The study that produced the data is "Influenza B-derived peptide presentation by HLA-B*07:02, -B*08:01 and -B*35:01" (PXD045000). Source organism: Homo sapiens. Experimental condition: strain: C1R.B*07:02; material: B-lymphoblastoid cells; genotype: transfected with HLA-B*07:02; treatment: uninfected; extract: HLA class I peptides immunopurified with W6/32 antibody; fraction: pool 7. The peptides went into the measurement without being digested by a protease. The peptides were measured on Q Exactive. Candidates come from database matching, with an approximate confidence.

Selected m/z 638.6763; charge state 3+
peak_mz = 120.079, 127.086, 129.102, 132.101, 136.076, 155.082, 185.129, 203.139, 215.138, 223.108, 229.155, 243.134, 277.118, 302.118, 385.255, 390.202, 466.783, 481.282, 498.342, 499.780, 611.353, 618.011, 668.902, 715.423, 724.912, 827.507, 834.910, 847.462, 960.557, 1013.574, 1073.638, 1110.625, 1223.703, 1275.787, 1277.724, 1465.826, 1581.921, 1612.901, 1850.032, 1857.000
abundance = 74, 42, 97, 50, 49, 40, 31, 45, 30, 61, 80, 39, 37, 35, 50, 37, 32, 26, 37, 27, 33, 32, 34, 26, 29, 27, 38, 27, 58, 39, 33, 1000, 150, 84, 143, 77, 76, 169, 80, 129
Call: GPM[Oxidation]FELLPGESNKIPRL
Chance of being right: 0.99
Close rivals: none
Calculated monoisotopic mass: 1913.0081 Da | Explained intensity: 66% | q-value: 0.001 | Protein match: Serglycin (SRGN, P10124) | Taxon: Homo sapiens | Observed mass: 1913.007 Da | Stretches of unproven order: G9-E10, S11-K13, P15-R16
Interpreted peaks:
ion	m/z
imm F	120.08
a2	127.09
y1	132.10
b2	155.08
int. EL-CO	215.14
int. EL	243.13
int. FE	277.12
b3	302.12
y3	385.26
int. FEL	390.20
y4	498.34
y12^2+	668.90
y13-NH3^2+	724.91
y7	827.51
y9	1013.57
y10	1110.63
y11	1223.70
y13	1465.83
y14	1612.90
y16	1857.00